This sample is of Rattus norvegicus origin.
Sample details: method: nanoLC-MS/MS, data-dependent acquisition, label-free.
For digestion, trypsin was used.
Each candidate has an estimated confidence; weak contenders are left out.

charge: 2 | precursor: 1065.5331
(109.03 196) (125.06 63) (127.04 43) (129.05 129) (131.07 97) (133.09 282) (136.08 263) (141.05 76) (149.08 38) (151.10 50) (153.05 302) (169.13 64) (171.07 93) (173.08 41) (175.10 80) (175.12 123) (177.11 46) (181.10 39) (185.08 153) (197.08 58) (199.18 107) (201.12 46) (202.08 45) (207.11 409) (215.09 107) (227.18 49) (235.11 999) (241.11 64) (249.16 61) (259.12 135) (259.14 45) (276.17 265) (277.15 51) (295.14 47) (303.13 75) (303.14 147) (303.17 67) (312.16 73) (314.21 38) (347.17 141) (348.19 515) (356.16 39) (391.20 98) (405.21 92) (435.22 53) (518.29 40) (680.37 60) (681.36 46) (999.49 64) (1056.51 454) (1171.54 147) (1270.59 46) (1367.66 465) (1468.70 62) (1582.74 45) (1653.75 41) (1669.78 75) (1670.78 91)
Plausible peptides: {"AYLISNTPVDGGFNYIQ[Deamidated]TR": "confident"}
PTMs: deamidation on Q17
Molecular formula: C96H144N24O31
Theoretical neutral mass: 2129.0429 Da
Error: +4.1 ppm
Intensity explained: 63%
Bond coverage: 14 of 18
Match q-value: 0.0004
Protein match: Prolactin-inducible protein homolog (Pip, O70417)
Residues: 70-88
Taxon: Rattus norvegicus
Measured neutral mass: 2129.052 Da
Stretches of unproven order: A1-Y2, P8-V9, G12-N14
Assigned peaks: y1 (175.12); y2 (276.17); y3 (405.21); y4 (518.29); y5 (681.36); y8 (999.49); y9 (1056.51); y10 (1171.54); y12 (1367.66); y13 (1468.70); y14 (1582.74); y15 (1669.78); b2 (235.11); b3 (348.19); y2-NH3 (259.14); a2 (207.11); internal LI-CO (199.18); internal IS (201.12); internal SN (202.08); internal LI (227.18); internal YL-CO (249.16); internal YL (277.15); internal SNT (303.13); internal PVD (312.16); internal LIS (314.21); internal NYI (391.20); imm Y (136.08); y15 iso1 (1670.78)